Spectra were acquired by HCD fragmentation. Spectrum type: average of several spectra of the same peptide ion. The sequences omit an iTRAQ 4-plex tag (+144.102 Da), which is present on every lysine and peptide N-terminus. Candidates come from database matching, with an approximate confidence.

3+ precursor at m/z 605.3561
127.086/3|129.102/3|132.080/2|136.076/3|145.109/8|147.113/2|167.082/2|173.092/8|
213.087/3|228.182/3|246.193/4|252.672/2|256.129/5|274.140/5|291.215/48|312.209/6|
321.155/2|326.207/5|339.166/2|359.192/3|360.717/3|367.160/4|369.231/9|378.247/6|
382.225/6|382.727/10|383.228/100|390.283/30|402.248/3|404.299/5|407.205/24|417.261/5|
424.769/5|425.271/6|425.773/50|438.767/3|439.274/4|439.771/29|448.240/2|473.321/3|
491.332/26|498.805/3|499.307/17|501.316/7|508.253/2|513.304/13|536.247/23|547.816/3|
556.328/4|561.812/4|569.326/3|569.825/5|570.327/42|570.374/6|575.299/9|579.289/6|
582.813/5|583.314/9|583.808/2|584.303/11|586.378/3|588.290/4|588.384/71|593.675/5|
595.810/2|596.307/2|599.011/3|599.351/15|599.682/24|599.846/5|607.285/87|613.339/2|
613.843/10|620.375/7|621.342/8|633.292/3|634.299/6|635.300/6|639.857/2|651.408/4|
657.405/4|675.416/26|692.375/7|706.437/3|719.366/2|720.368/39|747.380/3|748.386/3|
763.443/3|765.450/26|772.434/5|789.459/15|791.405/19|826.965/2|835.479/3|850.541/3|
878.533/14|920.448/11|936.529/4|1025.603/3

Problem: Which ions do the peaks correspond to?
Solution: y1 at 291.22, y2 at 390.28, y3 at 491.33, y4 at 588.38, y5 at 675.42, y6 at 789.46, y7 at 936.53, b2 2+ at 252.67, b3 at 651.41, b3 2+ at 326.21, b4 at 765.45, b4 2+ at 383.23, b5 at 878.53, b5 2+ at 439.77, b6 at 1025.60, b6 2+ at 513.30, b7 2+ at 570.33, b8 2+ at 613.84, y3-H2O at 473.32, y4-H2O at 570.37, y5-H2O at 657.41, y6-NH3 at 772.43, b7-NH3 2+ at 561.81, a5 at 850.54, precursor-H2O 3+ at 599.35, precursor-NH3 3+ at 599.68, cleaved tag at 145.11

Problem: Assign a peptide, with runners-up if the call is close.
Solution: SKFNIFNSPTVK
Probability correct: 99%

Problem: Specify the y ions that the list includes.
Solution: y1, y2, y3, y4, y5, y6 and y7.

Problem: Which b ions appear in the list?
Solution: b2, b3, b4, b5, b6, b7 and b8.

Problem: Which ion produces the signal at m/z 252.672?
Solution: What appears at m/z 252.672 is b2 2+, namely the first 2 residues (SK), charge 2+.